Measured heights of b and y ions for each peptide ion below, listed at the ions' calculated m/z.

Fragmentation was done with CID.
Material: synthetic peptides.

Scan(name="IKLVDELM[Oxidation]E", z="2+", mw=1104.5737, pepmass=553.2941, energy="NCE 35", productMz=[242.186, 295.096, 355.270, 406.250, 408.180, 454.339, 479.768, 496.752, 537.222, 569.366, 652.249, 698.408, 751.318, 811.492, 864.402, 958.528, 992.497], h=[20, 59, 6, 5, 45, 87, 61, 4, 14, 32, 100, 38, 14, 58, 59, 62, 5], annotation=["b2", "y2", "b3", "b7 2+", "y3", "b4", "b8 2+", "y8 2+", "y4", "b5", "y5", "b6", "y6", "b7", "y7", "b8", "y8"])

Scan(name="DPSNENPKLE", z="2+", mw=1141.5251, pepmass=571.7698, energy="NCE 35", productMz=[213.087, 261.145, 300.119, 365.193, 389.239, 414.162, 441.701, 465.730, 486.292, 498.243, 514.256, 543.205, 600.335, 657.247, 729.378, 754.300, 843.421, 882.395, 930.453, 995.479], h=[8, 30, 10, 1, 14, 9, 6, 14, 100, 32, 37, 32, 38, 61, 28, 6, 27, 47, 22, 28], annotation=["b2", "y2", "b3", "y6 2+", "y3", "b4", "b8 2+", "y8 2+", "y4", "b9 2+", "y9 2+", "b5", "y5", "b6", "y6", "b7", "y7", "b8", "y8", "b9"])

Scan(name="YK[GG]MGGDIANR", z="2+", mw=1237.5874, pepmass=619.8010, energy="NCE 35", productMz=[289.162, 360.199, 406.208, 473.283, 537.249, 538.269, 588.310, 594.270, 645.331, 651.292, 702.353, 766.319, 833.393, 879.403, 950.440, 1064.483], h=[2, 6, 23, 16, 22, 16, 4, 3, 6, 1, 41, 7, 100, 4, 3, 2], annotation=["y2", "y3", "b2", "y4", "b3", "y9 2+", "y5", "b4", "y6", "b5", "y7", "b6", "y8", "b7", "b8", "b9"])

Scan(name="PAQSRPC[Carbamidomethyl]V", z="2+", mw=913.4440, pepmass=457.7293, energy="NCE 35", productMz=[169.097, 278.117, 297.156, 373.684, 375.170, 384.188, 399.190, 409.203, 531.271, 540.289, 618.303, 637.342, 746.361, 817.398], h=[27, 3, 22, 6, 36, 4, 34, 3, 11, 37, 64, 1, 100, 36], annotation=["b2", "y2", "b3", "y6 2+", "y3", "b4", "b7 2+", "y7 2+", "y4", "b5", "y5", "b6", "y6", "y7"])

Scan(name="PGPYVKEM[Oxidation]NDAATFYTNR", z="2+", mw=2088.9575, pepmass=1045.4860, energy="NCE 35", productMz=[390.210, 415.198, 514.266, 553.273, 642.361, 700.341, 771.404, 801.389, 838.391, 872.426, 901.409, 943.463, 958.430, 968.449, 996.960, 1032.482, 1058.490, 1147.509, 1172.533, 1218.546, 1289.583, 1319.568, 1390.631, 1448.611, 1537.699, 1576.706, 1675.774, 1700.762, 1915.853], h=[12, 19, 44, 25, 25, 31, 12, 31, 6, 25, 19, 100, 12, 50, 31, 6, 12, 38, 19, 12, 19, 25, 19, 44, 12, 38, 12, 12, 12], annotation=["y3", "b4", "b5", "y4", "b6", "y5", "b7", "y6", "y14 2+", "y7", "b16 2+", "y8", "b17 2+", "y16 2+", "y17 2+", "b9", "y9", "b10", "y10", "b11", "b12", "y11", "b13", "y12", "b14", "y13", "y14", "b15", "b17"])

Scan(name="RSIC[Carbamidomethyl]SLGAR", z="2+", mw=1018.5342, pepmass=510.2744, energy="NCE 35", productMz=[175.119, 244.140, 246.156, 252.150, 259.131, 302.647, 303.178, 332.166, 357.224, 359.189, 387.700, 388.708, 416.262, 423.219, 432.224, 503.294, 517.255, 604.287, 663.324, 717.371, 774.393, 776.408, 845.430, 863.440], h=[21, 70, 13, 6, 4, 8, 8, 2, 8, 26, 11, 8, 13, 9, 11, 25, 6, 23, 15, 23, 17, 100, 25, 25], annotation=["y1", "b2", "y2", "y5 2+", "b4 2+", "b5 2+", "y3", "y6 2+", "b3", "b6 2+", "b7 2+", "y7 2+", "y4", "b8 2+", "y8 2+", "y5", "b4", "b5", "y6", "b6", "b7", "y7", "b8", "y8"])

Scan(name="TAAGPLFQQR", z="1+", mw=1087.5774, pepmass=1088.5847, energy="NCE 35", productMz=[431.236, 511.287, 578.305, 658.356, 691.389, 786.414, 788.441, 845.463, 914.473, 916.500, 987.537], h=[17, 12, 40, 23, 10, 31, 77, 100, 35, 73, 69], annotation=["y3", "b6", "y4", "b7", "y5", "b8", "y6", "y7", "b9", "y8", "y9"])

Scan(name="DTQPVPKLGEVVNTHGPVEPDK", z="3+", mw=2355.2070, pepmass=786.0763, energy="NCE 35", productMz=[345.140, 359.193, 440.250, 442.193, 488.235, 490.246, 541.262, 547.267, 582.817, 587.304, 596.801, 632.351, 638.314, 646.336, 684.356, 689.372, 710.857, 739.896, 741.378, 766.409, 795.910, 808.426, 836.936, 859.957, 878.437, 879.493, 885.463, 908.484, 934.997, 936.515, 958.018, 979.484, 999.518, 1006.544, 1048.045, 1065.557, 1070.573, 1093.527, 1105.558, 1121.097, 1164.626, 1192.596, 1263.694, 1377.737, 1478.785], h=[2, 14, 3, 2, 3, 2, 3, 4, 2, 1, 2, 1, 2, 6, 8, 2, 2, 7, 25, 5, 2, 8, 5, 1, 8, 5, 1, 49, 9, 1, 3, 7, 44, 100, 4, 4, 2, 8, 13, 3, 2, 2, 2, 2, 1], annotation=["b3", "y3", "b8 2+", "b4", "y4", "y9 2+", "b5", "y10 2+", "b11 2+", "y5", "y11 2+", "b12 2+", "b6", "y12 2+", "y6", "b13 2+", "y13 2+", "b14 2+", "y7", "b7", "y15 2+", "b15 2+", "b16 2+", "y16 2+", "y8", "b8", "b17 2+", "y17 2+", "b18 2+", "b9", "y18 2+", "y9", "b19 2+", "y19 2+", "b20 2+", "b10", "y20 2+", "y10", "b21 2+", "y21 2+", "b11", "y11", "b12", "b13", "b14"])

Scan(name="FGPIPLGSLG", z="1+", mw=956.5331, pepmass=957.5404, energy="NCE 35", productMz=[415.234, 512.287, 543.314, 625.371, 656.398, 682.392, 753.451, 769.424, 810.472, 882.508], h=[3, 2, 100, 12, 1, 9, 15, 14, 3, 52], annotation=["b4", "b5", "y6", "b6", "y7", "b7", "y8", "b8", "y9", "b9"])

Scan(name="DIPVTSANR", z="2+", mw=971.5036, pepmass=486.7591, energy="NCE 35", productMz=[229.118, 372.704, 425.239, 447.231, 526.287, 548.279, 744.400], h=[5, 100, 1, 2, 1, 3, 18], annotation=["b2", "y7 2+", "b4", "y4", "b5", "y5", "y7"])

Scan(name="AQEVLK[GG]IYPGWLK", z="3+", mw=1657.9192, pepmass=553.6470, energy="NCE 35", productMz=[200.103, 300.679, 329.146, 382.211, 392.222, 428.214, 438.753, 448.764, 503.298, 530.295, 541.298, 559.821, 600.350, 616.364, 665.898, 700.372, 730.419, 756.914, 763.414, 783.436, 876.498, 896.520, 1059.583], h=[4, 10, 4, 13, 3, 9, 2, 7, 3, 31, 27, 2, 100, 8, 6, 1, 36, 2, 24, 5, 8, 10, 3], annotation=["b2", "y5 2+", "b3", "y6 2+", "b6 2+", "b4", "y7 2+", "b7 2+", "y4", "b8 2+", "b5", "y8 2+", "y5", "y9 2+", "y10 2+", "b11 2+", "y11 2+", "b12 2+", "y6", "b6", "y7", "b7", "b8"])

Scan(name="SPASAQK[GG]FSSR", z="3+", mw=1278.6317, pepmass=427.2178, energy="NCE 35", productMz=[175.119, 185.092, 248.629, 256.129, 262.151, 343.161, 349.183, 369.698, 392.701, 414.198, 433.728, 466.235, 469.246, 496.251, 509.751, 512.762, 542.257, 548.281, 553.267, 596.807, 738.389, 784.395], h=[2, 13, 2, 9, 8, 5, 51, 31, 24, 6, 2, 12, 11, 56, 2, 36, 12, 100, 1, 13, 5, 2], annotation=["y1", "b2", "y4 2+", "b3", "y2", "b4", "y3", "y5 2+", "b7 2+", "b5", "y6 2+", "b8 2+", "y7 2+", "y4", "b9 2+", "y8 2+", "b6", "y9 2+", "b10 2+", "y10 2+", "y5", "b7"])

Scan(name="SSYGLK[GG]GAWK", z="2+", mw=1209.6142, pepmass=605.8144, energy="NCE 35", productMz=[333.192, 395.156, 404.229, 408.740, 437.251, 461.251, 508.240, 518.782, 562.298, 703.389, 750.378, 807.400, 816.473, 873.494, 878.437, 1036.557, 1064.516], h=[12, 4, 4, 2, 4, 46, 6, 100, 10, 38, 19, 2, 12, 41, 9, 8, 12], annotation=["y2", "b4", "y3", "y6 2+", "y7 2+", "y4", "b5", "y8 2+", "y9 2+", "y5", "b6", "b7", "y6", "y7", "b8", "y8", "b9"])